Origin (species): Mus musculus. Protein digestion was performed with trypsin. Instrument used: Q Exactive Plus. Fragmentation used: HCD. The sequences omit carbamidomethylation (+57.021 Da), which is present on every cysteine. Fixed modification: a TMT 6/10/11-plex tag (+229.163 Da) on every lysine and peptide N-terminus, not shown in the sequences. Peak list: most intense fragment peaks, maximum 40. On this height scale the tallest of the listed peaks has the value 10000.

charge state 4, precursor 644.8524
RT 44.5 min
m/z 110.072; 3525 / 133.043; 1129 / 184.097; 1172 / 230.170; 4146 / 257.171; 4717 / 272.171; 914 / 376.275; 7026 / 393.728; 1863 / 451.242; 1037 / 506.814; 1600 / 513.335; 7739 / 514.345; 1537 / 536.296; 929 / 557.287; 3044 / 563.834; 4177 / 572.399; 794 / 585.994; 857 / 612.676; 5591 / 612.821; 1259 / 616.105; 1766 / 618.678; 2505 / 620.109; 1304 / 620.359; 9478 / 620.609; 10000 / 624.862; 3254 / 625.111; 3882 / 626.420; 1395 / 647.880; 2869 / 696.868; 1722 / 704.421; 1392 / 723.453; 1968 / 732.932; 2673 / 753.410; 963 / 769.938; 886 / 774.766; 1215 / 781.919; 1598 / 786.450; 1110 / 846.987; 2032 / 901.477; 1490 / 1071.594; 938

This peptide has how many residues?
16 residues.

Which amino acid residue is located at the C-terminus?
Lysine (K).

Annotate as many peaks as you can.
376.275 y1, 513.335 y2, 257.171 y2²⁺, 626.420 y3, 786.450 y4, 393.728 y4²⁺, 901.477 y5, 451.242 y5²⁺, 536.296 y7²⁺, 612.821 b6²⁺, 696.868 b8²⁺, 753.410 b9²⁺, 781.919 b10²⁺, 506.814 b5-H3PO4²⁺, 563.834 b6-H3PO4²⁺, 647.880 b8-H3PO4²⁺, 704.421 b9-H3PO4²⁺, 732.932 b10-H3PO4²⁺, 846.987 b12-H3PO4²⁺, 620.359 precursor-H3PO4⁴⁺, 110.072 immonium H, 133.043 immonium C(cam), 230.170 whole tag, 620.609 precursor-H3PO4⁴⁺ M+1

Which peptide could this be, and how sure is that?
QVKES[Phospho]NPALGIDCLHK, 0.99

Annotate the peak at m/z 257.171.
Peak at m/z 257.171, assigned y2²⁺: the last 2 residues (HK), charge 2+.

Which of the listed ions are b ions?
b6, b8, b9 and b10.

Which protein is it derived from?
T-complex protein 1 subunit epsilon (Cct5, P80316), residues 481 to 496.